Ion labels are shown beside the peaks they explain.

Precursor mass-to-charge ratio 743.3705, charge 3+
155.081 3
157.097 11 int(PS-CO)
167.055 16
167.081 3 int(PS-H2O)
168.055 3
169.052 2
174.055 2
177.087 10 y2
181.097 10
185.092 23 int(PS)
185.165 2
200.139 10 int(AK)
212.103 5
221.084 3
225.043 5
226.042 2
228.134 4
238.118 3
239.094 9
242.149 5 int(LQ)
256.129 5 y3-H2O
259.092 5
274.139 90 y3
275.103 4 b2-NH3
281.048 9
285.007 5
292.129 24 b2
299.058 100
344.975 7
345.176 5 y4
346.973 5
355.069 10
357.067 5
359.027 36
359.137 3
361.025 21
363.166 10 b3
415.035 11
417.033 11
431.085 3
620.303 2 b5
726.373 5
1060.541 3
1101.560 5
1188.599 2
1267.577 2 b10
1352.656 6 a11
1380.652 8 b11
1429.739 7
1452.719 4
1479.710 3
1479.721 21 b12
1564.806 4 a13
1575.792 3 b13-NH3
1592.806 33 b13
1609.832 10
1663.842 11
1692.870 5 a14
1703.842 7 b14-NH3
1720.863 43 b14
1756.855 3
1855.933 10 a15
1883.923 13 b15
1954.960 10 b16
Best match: YQAKENDFDRLVLQYAPSA, probability 99%
PTMs: none | Monoisotopic mass: 2227.0909 Da | Mass error: -0.6 ppm | Intensity explained: 51% | Cleavages seen: 11 of 18 | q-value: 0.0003

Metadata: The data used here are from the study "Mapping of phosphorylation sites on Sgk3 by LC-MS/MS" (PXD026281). The sample was obtained from Homo sapiens. Sample conditions: strain: HEK 293T cells (expression host); material: purified recombinant Sgk3 protein; extract: GluC digest. Enzyme: Glu-C. Run on Q Exactive. Processing: isotope clusters collapsed and converted to charge 1; other peaks left as measured.